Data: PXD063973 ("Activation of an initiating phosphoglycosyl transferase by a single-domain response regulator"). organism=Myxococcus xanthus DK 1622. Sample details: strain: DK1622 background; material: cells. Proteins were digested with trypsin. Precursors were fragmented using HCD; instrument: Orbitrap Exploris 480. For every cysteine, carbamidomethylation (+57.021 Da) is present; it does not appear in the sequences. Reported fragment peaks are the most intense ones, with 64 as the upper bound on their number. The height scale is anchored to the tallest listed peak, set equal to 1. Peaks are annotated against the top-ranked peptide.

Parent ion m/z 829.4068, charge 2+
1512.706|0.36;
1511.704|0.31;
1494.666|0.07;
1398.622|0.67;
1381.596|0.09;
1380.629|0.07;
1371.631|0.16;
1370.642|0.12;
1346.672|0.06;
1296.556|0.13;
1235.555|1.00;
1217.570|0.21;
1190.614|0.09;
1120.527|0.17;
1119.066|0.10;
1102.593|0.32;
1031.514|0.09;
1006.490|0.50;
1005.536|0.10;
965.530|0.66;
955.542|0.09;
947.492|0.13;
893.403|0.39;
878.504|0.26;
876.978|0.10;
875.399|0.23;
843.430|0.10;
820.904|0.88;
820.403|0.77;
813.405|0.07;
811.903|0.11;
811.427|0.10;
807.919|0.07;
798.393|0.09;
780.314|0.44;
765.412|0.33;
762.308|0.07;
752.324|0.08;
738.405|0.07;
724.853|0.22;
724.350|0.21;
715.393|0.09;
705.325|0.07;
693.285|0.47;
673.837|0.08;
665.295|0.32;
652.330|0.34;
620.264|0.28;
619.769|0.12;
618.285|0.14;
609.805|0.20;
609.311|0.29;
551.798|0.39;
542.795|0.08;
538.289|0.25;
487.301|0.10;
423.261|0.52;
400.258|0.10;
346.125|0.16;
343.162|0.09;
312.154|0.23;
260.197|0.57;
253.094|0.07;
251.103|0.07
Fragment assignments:
* 260.197 = y2 +LK
* 423.261 = y3 +Y
* 538.289 = y4 +D
* 652.330 = y5 +N
* 765.412 = y6 +L
* 878.504 = y7 +L
* 965.530 = y8 +S
* 1102.593 = y9 +H
* 551.798 = y9++
* 609.311 = y10++ +D
* 1346.672 = y11 +E
* 673.837 = y11++
* 724.350 = y12++ +T
* 312.154 = b3 +[-17.0265]-QVT
* 693.285 = b6 +EDH
* 780.314 = b7 +S
* 893.403 = b8 +L
* 1006.490 = b9 +L
* 1120.527 = b10 +N
* 1235.555 = b11 +D
* 618.285 = b11++
* 1398.622 = b12 +Y
* 1511.704 = b13 +L
* 542.795 = y9-H2O++
* 762.308 = b7-H2O
* 875.399 = b8-H2O
* 1381.596 = b12-NH3
* 1494.666 = b13-NH3
* 752.324 = a7
* 820.403 = p-H2O++
* 820.904 = p-NH3++
* 253.094 = int DH
* 343.162 = int LND
* 346.125 = int TED
* 724.853 = y12++ 13C
* 1512.706 = b13 13C
Top hit: [-17.0265]-QVTEDHSLLNDYLK
ID confidence: 0.99
Could also be: none in contention
Mods: cyclisation to pyroglutamate on the N-terminus
Formula: C73H112N18O26
Bonds covered: 12 of 13
Taxon: Myxococcus xanthus
Observed mass: 1656.799 Da
Order taken from the database: Q1-V2